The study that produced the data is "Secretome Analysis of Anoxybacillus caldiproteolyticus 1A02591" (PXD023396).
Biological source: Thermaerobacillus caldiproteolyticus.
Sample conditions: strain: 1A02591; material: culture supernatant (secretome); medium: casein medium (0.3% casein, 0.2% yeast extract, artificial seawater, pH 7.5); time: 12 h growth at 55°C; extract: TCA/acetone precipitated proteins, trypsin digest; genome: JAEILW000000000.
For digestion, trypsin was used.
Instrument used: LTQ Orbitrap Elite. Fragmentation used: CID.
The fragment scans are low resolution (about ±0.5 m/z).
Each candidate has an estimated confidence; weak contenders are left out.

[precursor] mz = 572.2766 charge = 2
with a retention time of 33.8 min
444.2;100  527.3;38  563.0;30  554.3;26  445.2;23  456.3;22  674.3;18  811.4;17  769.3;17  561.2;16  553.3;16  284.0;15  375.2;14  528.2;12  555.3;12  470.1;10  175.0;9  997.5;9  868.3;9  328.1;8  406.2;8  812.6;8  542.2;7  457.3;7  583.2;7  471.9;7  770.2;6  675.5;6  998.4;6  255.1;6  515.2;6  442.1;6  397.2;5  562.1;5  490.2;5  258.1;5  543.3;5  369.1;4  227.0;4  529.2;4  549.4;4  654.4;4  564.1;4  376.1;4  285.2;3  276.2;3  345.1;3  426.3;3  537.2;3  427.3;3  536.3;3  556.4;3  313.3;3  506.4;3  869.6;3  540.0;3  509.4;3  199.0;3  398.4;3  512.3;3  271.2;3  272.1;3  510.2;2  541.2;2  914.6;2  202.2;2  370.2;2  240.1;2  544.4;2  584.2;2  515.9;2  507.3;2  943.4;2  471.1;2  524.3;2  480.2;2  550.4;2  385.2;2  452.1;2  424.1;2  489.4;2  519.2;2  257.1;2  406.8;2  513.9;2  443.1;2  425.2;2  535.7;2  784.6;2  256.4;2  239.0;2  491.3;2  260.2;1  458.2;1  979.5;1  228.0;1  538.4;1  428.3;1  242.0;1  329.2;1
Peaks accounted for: {"276.2": "y2+", "375.2": "y3+", "490.2": "y4+", "561.2": "y5+", "674.3": "y6+", "811.4": "y7+", "406.2": "y7++", "515.2": "y9++", "202.2": "b3+", "470.1": "b5+", "583.2": "b6+", "654.4": "b7+", "769.3": "b8+", "868.3": "b9+", "997.5": "b10+", "258.1": "y2-H2O+", "442.1": "a5+", "563.0": "p-H2O++", "376.1": "y3+ isotope", "471.1": "b5+ isotope", "491.3": "y4+ isotope", "562.1": "y5+ isotope", "584.2": "b6+ isotope", "675.5": "y6+ isotope", "770.2": "b8+ isotope", "998.4": "b10+ isotope"}
Sequences that fit:
* GGSMHIADVEK (secure, 99%)
Modifications: none | Precursor mass error: -0.3 ppm | Cleavages seen: 9 of 10 | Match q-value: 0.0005 | Protein's organism: Thermaerobacillus caldiproteolyticus | Order not fixed by the main ion series: none